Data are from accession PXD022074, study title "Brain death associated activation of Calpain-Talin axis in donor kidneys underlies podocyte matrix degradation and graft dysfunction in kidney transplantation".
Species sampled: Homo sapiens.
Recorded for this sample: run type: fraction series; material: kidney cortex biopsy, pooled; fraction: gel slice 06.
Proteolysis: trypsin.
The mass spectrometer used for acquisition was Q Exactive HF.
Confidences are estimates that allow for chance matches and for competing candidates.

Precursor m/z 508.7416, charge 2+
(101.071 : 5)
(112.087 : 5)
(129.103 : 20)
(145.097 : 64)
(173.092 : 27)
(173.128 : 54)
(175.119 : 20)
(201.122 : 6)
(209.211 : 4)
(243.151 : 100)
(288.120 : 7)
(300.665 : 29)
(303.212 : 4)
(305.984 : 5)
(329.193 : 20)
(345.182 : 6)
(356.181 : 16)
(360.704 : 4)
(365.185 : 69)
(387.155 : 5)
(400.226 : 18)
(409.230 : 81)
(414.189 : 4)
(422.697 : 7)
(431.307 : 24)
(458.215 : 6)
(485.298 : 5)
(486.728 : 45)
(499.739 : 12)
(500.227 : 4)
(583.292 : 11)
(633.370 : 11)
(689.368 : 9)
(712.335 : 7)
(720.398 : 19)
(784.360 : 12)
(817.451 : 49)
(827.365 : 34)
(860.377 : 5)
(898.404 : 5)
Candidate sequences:
1. TADEDRGPR (confidence 99%)
Modifications: none
Chemical formula: C39H65N15O17
Precursor error: +0.4 ppm
Share of listed intensity explained: 54%
Bond coverage: 7 of 8
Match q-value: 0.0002
Source protein: Eukaryotic translation initiation factor 3 subunit A (EIF3A, Q14152)
Species: Homo sapiens
Residues whose order the peaks leave open: G7-P8
Ions assigned: Imm-R-NH3 (112.087), a2+ (145.097), b2+ (173.092), y1+ (175.119), y4++ (243.151), b3+ (288.120), y5++ (300.665), y3+ (329.193), y6-H2O++ (356.181), y6++ (365.185), y7-NH3++ (414.189), y7++ (422.697), y8++ (458.215), y4+ (485.298), precursor-H2O++ (499.739), precursor-NH3++ (500.227), y5-NH3+ (583.292), y6-NH3+ (712.335), y7-NH3+ (827.365), y8-NH3+ (898.404)